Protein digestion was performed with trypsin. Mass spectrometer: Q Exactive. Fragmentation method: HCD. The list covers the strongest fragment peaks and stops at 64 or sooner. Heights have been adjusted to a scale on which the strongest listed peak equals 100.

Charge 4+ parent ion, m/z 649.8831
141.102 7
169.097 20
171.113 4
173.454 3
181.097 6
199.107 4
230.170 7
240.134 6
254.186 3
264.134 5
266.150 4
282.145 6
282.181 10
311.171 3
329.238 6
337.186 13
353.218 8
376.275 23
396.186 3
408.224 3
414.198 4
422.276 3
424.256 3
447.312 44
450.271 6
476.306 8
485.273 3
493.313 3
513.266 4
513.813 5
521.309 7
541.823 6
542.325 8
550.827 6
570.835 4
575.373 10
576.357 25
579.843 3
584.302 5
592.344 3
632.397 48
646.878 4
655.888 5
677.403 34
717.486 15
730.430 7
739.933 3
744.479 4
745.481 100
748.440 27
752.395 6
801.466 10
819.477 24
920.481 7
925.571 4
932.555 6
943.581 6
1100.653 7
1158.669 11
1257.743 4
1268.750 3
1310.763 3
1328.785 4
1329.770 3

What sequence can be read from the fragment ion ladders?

The precursor m/z of 649.8831 at charge 4+ translates to a neutral mass of 2595.503 Da.

y series, read from the C-terminus, beginning at water plus a proton (19.018):
y1 376.275: +357.257 = K(+229.16)
y2 447.312: +71.037 = A
y3 576.357: +129.045 = E
y4 677.403: +101.046 = T
y5 748.440: +71.037 = A
y6 819.477: +71.037 = A
y7 932.555: +113.078 = L/I
y9 1100.653: +168.098 = a gap that may be A + P (this step gives no order)
y11 1268.750: +168.097 = a gap that may be A + P (this step gives no order)
Last y ion to MH+: 1327.76 = unidentified residues

Stepping through the b ions from the N-terminus, beginning from a proton (1.007):
b1 329.238: +328.231 = V with the terminal +229.16
b2 476.306: +147.068 = F
b3 575.373: +99.067 = V
b4 632.397: +57.024 = G
b5 745.481: +113.084 = L/I
b7 943.581: +198.100 = a gap that may be P + T (this step gives no order)
b? 1158.669: +215.088 = a gap that may be N + T, or Q + S (this step gives no order)
b? 1257.743: +99.074 = V
b? 1328.785: +71.042 = A

Reading, N- to C-terminus: [+229.1629]-VFVGL[gap 198.100][gap 215.088]VA[gap 168.097][gap 168.098]LAATEAK[+229.1629] (unresolved stretches are given as masses). Leu and Ile weigh the same, so both are written L.

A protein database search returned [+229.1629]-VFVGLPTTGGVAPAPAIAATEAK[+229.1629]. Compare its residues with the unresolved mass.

PT accounts for the 198.100 gap (calc. 198.100).
TGG accounts for the 215.088 gap (calc. 215.091).
PA accounts for the 168.097 gap (calc. 168.090).
PA accounts for the 168.098 gap (calc. 168.090).
Peptide mass: 2595.504 Da (calculated).

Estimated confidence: confident
Ion assignments: 141.102 is AP-CO internal, 169.097 is AP internal, 171.113 is GL internal, 181.097 is PT-H2O internal, 199.107 is PT internal, 230.170 is whole tag, 240.134 is APA internal, 266.150 is PAP internal, 282.181 is PAI internal, 329.238 is b1, 337.186 is APAP internal, 353.218 is APAI internal, 376.275 is y1, 414.198 is PTTGG internal, 424.256 is PAIAA internal, 447.312 is y2, 450.271 is PAPAI internal, 476.306 is b2, 513.266 is PTTGGV internal, 521.309 is PAPAIA internal, 541.823 is y9-H2O^2, 550.827 is y9^2, 575.373 is b3, 576.357 is y3, 632.397 is b4, 677.403 is y4, 717.486 is a5, 730.430 is y5-H2O, 745.481 is b5, 748.440 is y5, 801.466 is y6-H2O, 819.477 is y6, 925.571 is b7-H2O, 932.555 is y7, 943.581 is b7, 1100.653 is y9, 1158.669 is b10, 1257.743 is b11, 1268.750 is y11, 1310.763 is b12-H2O, 1328.785 is b12